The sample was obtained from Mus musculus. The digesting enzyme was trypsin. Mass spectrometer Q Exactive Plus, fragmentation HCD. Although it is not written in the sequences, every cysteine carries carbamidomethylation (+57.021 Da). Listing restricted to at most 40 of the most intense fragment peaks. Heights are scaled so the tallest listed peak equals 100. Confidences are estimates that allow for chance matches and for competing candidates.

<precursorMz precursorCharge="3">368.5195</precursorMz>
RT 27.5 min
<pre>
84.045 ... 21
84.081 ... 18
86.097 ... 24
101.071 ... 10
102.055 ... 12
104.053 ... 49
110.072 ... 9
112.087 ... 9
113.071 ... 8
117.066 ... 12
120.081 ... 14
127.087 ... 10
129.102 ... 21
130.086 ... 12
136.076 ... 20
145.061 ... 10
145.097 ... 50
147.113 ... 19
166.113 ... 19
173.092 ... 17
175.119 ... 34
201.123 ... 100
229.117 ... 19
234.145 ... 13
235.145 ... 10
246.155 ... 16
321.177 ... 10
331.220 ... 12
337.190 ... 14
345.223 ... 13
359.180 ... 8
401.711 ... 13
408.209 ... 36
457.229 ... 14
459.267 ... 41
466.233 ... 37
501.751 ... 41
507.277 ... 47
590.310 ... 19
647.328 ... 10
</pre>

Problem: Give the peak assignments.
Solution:
  175.119 y1 +R
  331.220 y2 +R
  166.113 y2++
  337.190 y5++ +NLD
  401.711 y6++ +E
  466.233 y7++ +E
  501.751 y8++ +A
  173.092 b2 +TA
  457.229 y7-H2O++
  145.097 a2
  84.045 imm E-H2O
  86.097 imm L/I
  102.055 imm E
  112.087 imm R-NH3

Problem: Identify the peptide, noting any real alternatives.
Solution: TAEENLDRR, high

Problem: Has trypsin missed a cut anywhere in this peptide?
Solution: Missed cleavage count: 1; located after R8.